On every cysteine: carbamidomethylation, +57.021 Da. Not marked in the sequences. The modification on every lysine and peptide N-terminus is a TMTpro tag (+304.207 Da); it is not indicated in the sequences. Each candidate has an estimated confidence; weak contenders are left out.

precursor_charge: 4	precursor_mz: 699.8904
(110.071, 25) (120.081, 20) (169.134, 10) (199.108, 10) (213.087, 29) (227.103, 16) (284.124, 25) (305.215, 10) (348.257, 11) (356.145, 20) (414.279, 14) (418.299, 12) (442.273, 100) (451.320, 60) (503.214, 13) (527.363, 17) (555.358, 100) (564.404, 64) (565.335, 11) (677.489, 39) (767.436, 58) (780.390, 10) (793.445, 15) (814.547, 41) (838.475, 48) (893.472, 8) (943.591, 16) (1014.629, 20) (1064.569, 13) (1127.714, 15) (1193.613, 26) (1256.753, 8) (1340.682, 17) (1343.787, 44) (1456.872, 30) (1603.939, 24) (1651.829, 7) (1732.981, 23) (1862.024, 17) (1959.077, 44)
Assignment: HIPDAPEEFISELAEHLIK (confident)
PTMs: only the fixed ones; Chemical formula: C116[13C]14H204N26[15N]4O37; Cleavages seen: 17 of 18; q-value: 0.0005; Observed mass: 2795.532 Da
What each peak is:
(110.071, 25) [H immonium] (120.081, 20) [F immonium] (169.134, 10) [unassigned] (199.108, 10) [internal PE-CO] (213.087, 29) [internal PD] (227.103, 16) [internal PE] (284.124, 25) [internal PDA] (305.215, 10) [intact tag] (348.257, 11) [unassigned] (356.145, 20) [internal PEE] (414.279, 14) [a1] (418.299, 12) [unassigned] (442.273, 100) [b1] (451.320, 60) [y1] (503.214, 13) [internal PEEF] (527.363, 17) [a2] (555.358, 100) [b2] (564.404, 64) [y2] (565.335, 11) [unassigned] (677.489, 39) [y3] (767.436, 58) [b4] (780.390, 10) [unassigned] (793.445, 15) [unassigned] (814.547, 41) [y4] (838.475, 48) [b5] (893.472, 8) [unassigned] (943.591, 16) [y5] (1014.629, 20) [y6] (1064.569, 13) [b7] (1127.714, 15) [y7] (1193.613, 26) [b8] (1256.753, 8) [y8] (1340.682, 17) [b9] (1343.787, 44) [y9] (1456.872, 30) [y10] (1603.939, 24) [y11] (1651.829, 7) [b12-H2O] (1732.981, 23) [y12] (1862.024, 17) [y13] (1959.077, 44) [y14]

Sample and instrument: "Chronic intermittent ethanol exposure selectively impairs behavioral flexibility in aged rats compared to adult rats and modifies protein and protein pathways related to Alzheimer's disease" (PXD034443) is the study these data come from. In terms of species, the sample is from Rattus norvegicus. Protein cleavage by trypsin. Measured on Q Exactive HF.